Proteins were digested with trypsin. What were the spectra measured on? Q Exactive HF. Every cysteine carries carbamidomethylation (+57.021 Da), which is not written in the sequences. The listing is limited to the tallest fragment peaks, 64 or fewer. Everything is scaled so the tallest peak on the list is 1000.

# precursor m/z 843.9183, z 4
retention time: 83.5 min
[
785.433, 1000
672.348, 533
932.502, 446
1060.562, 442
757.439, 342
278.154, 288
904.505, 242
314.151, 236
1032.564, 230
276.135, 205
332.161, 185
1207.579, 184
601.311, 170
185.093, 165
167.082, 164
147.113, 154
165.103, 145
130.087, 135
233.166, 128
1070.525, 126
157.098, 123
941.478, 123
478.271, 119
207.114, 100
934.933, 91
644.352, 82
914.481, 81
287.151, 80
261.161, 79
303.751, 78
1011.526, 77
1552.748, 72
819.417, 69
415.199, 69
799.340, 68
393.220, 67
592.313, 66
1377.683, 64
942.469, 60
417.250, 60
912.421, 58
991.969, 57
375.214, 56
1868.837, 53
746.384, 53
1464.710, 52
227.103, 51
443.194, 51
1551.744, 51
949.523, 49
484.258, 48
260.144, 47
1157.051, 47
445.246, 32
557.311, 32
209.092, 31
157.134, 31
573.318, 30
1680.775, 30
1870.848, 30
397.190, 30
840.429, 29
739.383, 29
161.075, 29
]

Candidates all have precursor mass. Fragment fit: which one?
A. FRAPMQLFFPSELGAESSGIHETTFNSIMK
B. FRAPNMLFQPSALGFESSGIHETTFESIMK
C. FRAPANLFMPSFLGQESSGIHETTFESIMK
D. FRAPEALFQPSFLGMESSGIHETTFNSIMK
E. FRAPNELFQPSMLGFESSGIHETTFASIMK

D fits best. A count of matched b and y ions gives 14 for A, 4 for B, 5 for C, 21 for D and 4 for E.

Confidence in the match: 0.99
Fragment annotation: [(147.113, "y1"), (278.154, "y2"), (478.271, "y4"), (592.313, "y5"), (739.383, "y6"), (840.429, "y7"), (941.478, "y8"), (1070.525, "y9"), (1207.579, "y10"), (1377.683, "y12"), (1464.710, "y13"), (1551.744, "y14"), (934.933, "y17++"), (1157.051, "y21++"), (375.214, "b3"), (601.311, "b5"), (672.348, "b6"), (785.433, "b7"), (393.220, "b7++"), (932.502, "b8"), (1060.562, "b9"), (130.087, "y1-NH3"), (260.144, "y2-H2O"), (287.151, "b2-NH3"), (573.318, "a5"), (644.352, "a6"), (757.439, "a7"), (904.505, "a8"), (1032.564, "a9"), (157.098, "internal PS-CO"), (167.082, "internal PS-H2O"), (185.093, "internal PS"), (209.092, "internal PE-H2O"), (227.103, "internal PE"), (233.166, "internal LF-CO"), (261.161, "internal LF"), (276.135, "internal FQ"), (314.151, "internal PSF-H2O"), (332.161, "internal PSF"), (445.246, "internal PSFL"), (1552.748, "y14 13C")]